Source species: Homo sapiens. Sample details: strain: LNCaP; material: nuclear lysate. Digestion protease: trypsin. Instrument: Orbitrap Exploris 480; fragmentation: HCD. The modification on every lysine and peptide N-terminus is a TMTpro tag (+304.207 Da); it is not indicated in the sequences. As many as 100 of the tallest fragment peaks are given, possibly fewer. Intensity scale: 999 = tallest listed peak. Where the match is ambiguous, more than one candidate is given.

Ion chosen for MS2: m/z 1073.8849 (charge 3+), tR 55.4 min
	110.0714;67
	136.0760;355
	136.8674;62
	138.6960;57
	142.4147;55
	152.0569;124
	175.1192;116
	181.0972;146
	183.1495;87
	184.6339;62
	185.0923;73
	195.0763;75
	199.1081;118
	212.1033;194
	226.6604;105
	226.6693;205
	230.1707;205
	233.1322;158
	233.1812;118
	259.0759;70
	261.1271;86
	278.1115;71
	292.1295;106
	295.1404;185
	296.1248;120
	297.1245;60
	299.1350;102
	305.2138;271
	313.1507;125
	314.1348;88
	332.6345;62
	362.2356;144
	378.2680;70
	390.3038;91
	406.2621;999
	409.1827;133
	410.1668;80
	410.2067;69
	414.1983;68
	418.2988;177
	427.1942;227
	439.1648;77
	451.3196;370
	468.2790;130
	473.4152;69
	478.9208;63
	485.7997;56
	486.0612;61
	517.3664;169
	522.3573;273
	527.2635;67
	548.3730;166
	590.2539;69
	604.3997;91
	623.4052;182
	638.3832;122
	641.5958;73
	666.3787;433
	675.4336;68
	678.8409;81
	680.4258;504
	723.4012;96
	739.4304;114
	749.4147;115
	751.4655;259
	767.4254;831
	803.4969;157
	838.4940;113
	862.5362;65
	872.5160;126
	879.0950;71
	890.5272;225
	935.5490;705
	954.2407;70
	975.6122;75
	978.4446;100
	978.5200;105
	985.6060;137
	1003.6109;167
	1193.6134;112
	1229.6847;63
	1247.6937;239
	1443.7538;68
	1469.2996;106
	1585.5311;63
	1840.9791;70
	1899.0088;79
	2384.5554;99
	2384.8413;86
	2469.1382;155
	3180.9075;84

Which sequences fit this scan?
TPYTPNSQYQM(ox)LLDPTNPSAGTAK
Probability correct: 99%
Other candidates: none in contention

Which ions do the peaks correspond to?
136.0760: Imm-Y
181.0972: internal-TP-H2O
185.0923: internal-PS
199.1081: internal-TP
212.1033: internal-PN
233.1322: internal-M(ox)L-CO
261.1271: internal-M(ox)L
292.1295: internal-QY
295.1404: internal-TPN-H2O
296.1248: internal-DPT-H2O
299.1350: internal-PNS
305.2138: tag ion
313.1507: internal-TPN
314.1348: internal-DPT
378.2680: a1
406.2621: b1
410.2067: internal-PTNP
414.1983: internal-PSAGT
427.1942: internal-PNSQ
439.1648: internal-YQM(ox)
451.3196: y1
468.2790: y7++
522.3573: y2
590.2539: internal-PNSQY
623.4052: y3
638.3832: a3
666.3787: b3
680.4258: y4
739.4304: a4
749.4147: b4-H2O
751.4655: y5
767.4254: b4
838.4940: y6
935.5490: y7
978.5200: b6
1193.6134: b8
1229.6847: y10-H2O
1247.6937: y10

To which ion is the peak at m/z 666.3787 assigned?
At m/z 666.3787 the ion is b3, which denotes the first 3 residues (TPY), charge 1+.

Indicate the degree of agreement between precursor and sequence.
The m/z calculates to 1073.8878, so the error is -2.7 ppm.

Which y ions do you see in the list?
y1, y2, y3, y4, y5, y6, y7 and y10.

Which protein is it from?
MYND-type zinc finger-containing chromatin reader ZMYND8 (ZMYND8, Q9ULU4), residues 367 to 390.